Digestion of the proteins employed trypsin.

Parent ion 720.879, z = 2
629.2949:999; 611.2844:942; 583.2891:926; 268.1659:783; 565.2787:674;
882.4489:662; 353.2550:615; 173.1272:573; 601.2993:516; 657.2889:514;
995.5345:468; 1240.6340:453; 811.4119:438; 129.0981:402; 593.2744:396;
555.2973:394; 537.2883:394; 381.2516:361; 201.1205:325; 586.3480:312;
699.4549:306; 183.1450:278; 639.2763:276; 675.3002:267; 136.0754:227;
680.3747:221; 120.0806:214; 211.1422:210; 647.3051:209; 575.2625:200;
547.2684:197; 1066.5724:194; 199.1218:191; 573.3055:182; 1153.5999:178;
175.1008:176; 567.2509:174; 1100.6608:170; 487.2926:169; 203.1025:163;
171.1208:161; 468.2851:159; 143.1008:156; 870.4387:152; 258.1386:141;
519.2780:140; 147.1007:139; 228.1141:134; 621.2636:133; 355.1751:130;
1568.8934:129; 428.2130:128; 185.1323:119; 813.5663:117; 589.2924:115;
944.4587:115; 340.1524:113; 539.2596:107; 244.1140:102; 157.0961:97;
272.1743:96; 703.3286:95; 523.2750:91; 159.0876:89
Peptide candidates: {"SISSALAMTYLGAR": "high, 99%"}
Monoisotopic mass: 1439.7442 Da
Matched intensity: 21%
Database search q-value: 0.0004
Fragment ions: 136.0754: immonium Y, 173.1272: a2+, 201.1205: b2+, 428.2130: b5-H2O+, 680.3747: y6+, 811.4119: y7+, 882.4489: y8+, 995.5345: y9+, 1066.5724: y10+, 1153.5999: y11+, 1240.6340: y12+